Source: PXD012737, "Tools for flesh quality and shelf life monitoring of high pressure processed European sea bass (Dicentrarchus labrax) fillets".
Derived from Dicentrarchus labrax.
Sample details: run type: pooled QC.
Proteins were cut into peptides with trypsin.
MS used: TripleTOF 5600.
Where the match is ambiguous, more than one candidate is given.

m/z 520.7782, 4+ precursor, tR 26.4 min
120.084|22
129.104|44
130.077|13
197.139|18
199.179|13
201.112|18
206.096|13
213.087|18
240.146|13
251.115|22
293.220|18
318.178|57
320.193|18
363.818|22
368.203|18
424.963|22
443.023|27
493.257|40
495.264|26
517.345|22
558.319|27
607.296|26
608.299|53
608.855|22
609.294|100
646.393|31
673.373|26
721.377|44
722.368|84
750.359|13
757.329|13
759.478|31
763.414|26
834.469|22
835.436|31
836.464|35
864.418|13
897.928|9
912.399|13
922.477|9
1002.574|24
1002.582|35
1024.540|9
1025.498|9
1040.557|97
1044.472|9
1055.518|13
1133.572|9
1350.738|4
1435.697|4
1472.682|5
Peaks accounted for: y4 (517.345), y9++ (558.319), y10++ (608.855), y5 (646.393), y11++ (673.373), y6 (759.478), b7 (864.418), y8 (1002.574), precursor++ (1040.557)
Best hit: LKNSYEETLDQLETLKR
How sure: 90%
Mods: none | Elemental formula: C90H150N24O32 | Calculated monoisotopic mass: 2079.0848 Da | Matched intensity: 22% | Cleavages seen: 7 of 16 | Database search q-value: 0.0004 | Order taken from the database: L1-E6, D10-Q11, T14-R17